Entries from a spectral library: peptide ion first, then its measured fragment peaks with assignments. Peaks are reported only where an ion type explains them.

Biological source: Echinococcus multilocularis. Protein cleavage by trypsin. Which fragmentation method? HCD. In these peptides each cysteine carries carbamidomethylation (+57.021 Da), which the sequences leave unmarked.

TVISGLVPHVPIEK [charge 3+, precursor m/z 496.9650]
129.102 / 14 = y(1)-18
130.086 / 4 = y(1)-17
143.118 / 2 = internal-GL-28
147.113 / 7 = y(1)
171.112 / 3 = internal-GL
173.129 / 100 = a(2)
183.113 / 2 = b(2)-18
183.150 / 2 = internal-PI-28
201.123 / 29 = b(2)
211.144 / 2 = internal-PI
235.119 / 22 = internal-PH
258.145 / 38 = y(2)-18
276.155 / 6 = y(2)
334.188 / 9 = internal-VPH
340.186 / 4 = internal-PIE
357.213 / 8 = internal-VISG
371.229 / 4 = y(3)-18
410.241 / 4 = y(7)^2
468.283 / 2 = y(4)-18
486.293 / 41 = y(4)
585.362 / 8 = y(5)
722.420 / 3 = y(6)
819.473 / 28 = y(7)
918.547 / 2 = y(8)
1175.674 / 2 = y(11)
Chance of being right: 99%

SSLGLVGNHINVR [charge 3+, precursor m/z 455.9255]
110.072 / 51 = imm H
147.077 / 58 = a(2)
175.072 / 37 = b(2)
175.119 / 76 = y(1)
319.690 / 21 = y(5)^2
388.230 / 36 = y(3)
405.223 / 32 = y(7)^2
501.315 / 48 = y(4)
539.810 / 33 = y(10)^2
638.376 / 32 = y(5)
809.437 / 100 = y(7)
908.508 / 32 = y(8)
Chance of being right: 99%

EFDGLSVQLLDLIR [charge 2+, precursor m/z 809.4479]
120.081 / 22 = imm F
175.119 / 32 = y(1)
240.135 / 6 = internal-GLS-18
249.124 / 34 = a(2)
258.145 / 8 = internal-GLS
259.108 / 36 = b(2)-18
277.118 / 5 = b(2)
286.140 / 9 = internal-DGL
288.203 / 8 = y(2)
315.166 / 5 = internal-SVQ
320.124 / 12 = internal-FDG
342.203 / 5 = internal-LLD
374.134 / 21 = b(3)-18
401.287 / 34 = y(3)
431.156 / 31 = b(4)-18
516.314 / 20 = y(4)
544.241 / 6 = b(5)-18
629.398 / 21 = y(5)
742.481 / 30 = y(6)
852.526 / 8 = y(7)-18
853.520 / 17 = y(7)-17
870.542 / 48 = y(7)
969.610 / 38 = y(8)
1039.620 / 5 = y(9)-17
1056.642 / 100 = y(9)
1169.725 / 10 = y(10)
1226.745 / 16 = y(11)
1341.778 / 16 = y(12)
Chance of being right: 99%

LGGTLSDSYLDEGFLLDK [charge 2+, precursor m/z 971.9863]
136.076 / 20 = imm Y
147.113 / 36 = y(1)
159.076 / 14 = internal-GT
171.113 / 41 = b(2)
198.087 / 26 = internal-GGT-18
201.123 / 14 = internal-LS
216.098 / 36 = internal-GGT
227.176 / 14 = internal-LL
228.134 / 35 = b(3)
262.140 / 59 = y(2)
301.187 / 34 = a(4)
302.097 / 15 = internal-DEG
311.171 / 100 = b(4)-18
318.180 / 16 = internal-GFL
329.182 / 59 = b(4)
375.226 / 63 = y(3)
424.254 / 25 = b(5)-18
488.308 / 57 = y(4)
635.374 / 19 = y(5)
692.396 / 59 = y(6)
821.441 / 48 = y(7)
936.467 / 50 = y(8)
1049.545 / 53 = y(9)
1212.613 / 34 = y(10)
1299.649 / 36 = y(11)
1414.669 / 34 = y(12)
1501.706 / 62 = y(13)
Chance of being right: 99%

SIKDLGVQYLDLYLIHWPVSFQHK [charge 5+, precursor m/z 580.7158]
201.123 / 61 = b(2)
229.118 / 36 = internal-DL
249.159 / 64 = internal-YL-28
251.150 / 19 = internal-IH
266.161 / 14 = y(2)-18
277.154 / 30 = internal-YL
284.171 / 21 = y(2)
296.151 / 16 = internal-HW-28
324.143 / 21 = internal-HW
357.215 / 12 = b(7)^2
364.234 / 19 = internal-LIH
392.181 / 40 = internal-YLD
414.234 / 36 = internal-KDLG
437.229 / 12 = internal-IHW
444.245 / 11 = b(4)
505.264 / 20 = internal-YLDL
583.296 / 17 = y(9)^2
614.350 / 65 = b(6)
646.329 / 32 = y(5)
713.416 / 30 = b(7)
777.913 / 20 = y(12)^2
824.444 / 15 = b(8)-17
841.478 / 14 = b(8)
842.452 / 100 = y(7)
891.967 / 14 = y(14)^2
892.471 / 20 = y(14)^2 13C
1028.529 / 43 = y(8)
1165.589 / 22 = y(9)
Chance of being right: 99%

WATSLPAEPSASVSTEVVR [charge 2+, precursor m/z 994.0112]
141.102 / 5 = internal-PA-28
159.092 / 25 = imm W
169.097 / 10 = internal-PA
175.119 / 6 = y(1)
230.129 / 8 = a(2)
258.123 / 18 = b(2)
298.141 / 16 = internal-PAE
341.159 / 6 = b(3)-18
359.171 / 9 = b(3)
428.191 / 9 = b(4)-18
531.293 / 8 = a(5)
541.277 / 11 = b(5)-18
559.287 / 8 = b(5)
566.300 / 4 = y(11)^2
690.382 / 5 = y(6)
714.869 / 5 = y(14)^2
876.477 / 8 = y(8)
947.517 / 4 = y(9)
1034.546 / 4 = y(10)
1131.600 / 75 = y(11)
1260.639 / 7 = y(12)
1331.672 / 7 = y(13)
1428.730 / 100 = y(14)
Chance of being right: 99%